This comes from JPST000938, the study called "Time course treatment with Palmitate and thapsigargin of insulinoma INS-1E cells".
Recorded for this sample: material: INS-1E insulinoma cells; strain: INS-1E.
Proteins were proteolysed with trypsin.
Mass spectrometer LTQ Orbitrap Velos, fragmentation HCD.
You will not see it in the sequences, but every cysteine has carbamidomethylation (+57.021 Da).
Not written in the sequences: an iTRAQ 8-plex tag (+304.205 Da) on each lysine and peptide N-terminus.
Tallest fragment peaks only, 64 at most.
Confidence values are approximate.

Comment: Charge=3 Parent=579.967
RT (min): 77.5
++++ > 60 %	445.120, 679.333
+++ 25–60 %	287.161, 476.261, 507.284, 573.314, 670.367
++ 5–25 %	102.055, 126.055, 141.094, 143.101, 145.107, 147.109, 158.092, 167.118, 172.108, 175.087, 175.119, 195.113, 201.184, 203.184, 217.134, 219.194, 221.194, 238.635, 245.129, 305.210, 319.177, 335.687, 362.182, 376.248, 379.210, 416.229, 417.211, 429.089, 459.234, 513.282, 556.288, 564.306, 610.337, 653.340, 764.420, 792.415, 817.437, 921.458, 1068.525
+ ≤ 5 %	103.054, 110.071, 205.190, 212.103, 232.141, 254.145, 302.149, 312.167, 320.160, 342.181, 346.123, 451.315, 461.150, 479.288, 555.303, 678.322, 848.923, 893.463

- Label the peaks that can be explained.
  175.119 is y1+, 232.141 is y2+, 379.210 is y3+, 476.261 is y4+, 238.635 is y4++, 573.314 is y5+, 287.161 is y5++, 670.367 is y6+, 335.687 is y6++, 817.437 is y7+, 507.284 is b1+, 564.306 is b2+, 679.333 is b3+, 792.415 is b4+, 921.458 is b5+, 1068.525 is b6+, 158.092 is y1-NH3+, 362.182 is y3-NH3+, 459.234 is y4-NH3+, 556.288 is y5-NH3+, 653.340 is y6-NH3+, 479.288 is a1+, 764.420 is a4+, 893.463 is a5+, 167.118 is internal-PP-CO, 195.113 is internal-PP, 217.134 is internal-FP-CO, 245.129 is internal-FP, 302.149 is internal-PFG, 342.181 is internal-FPP, 102.055 is imm E, 305.210 is whole tag

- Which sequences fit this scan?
  W[Oxidation]GDIEFPPPFGR, 90%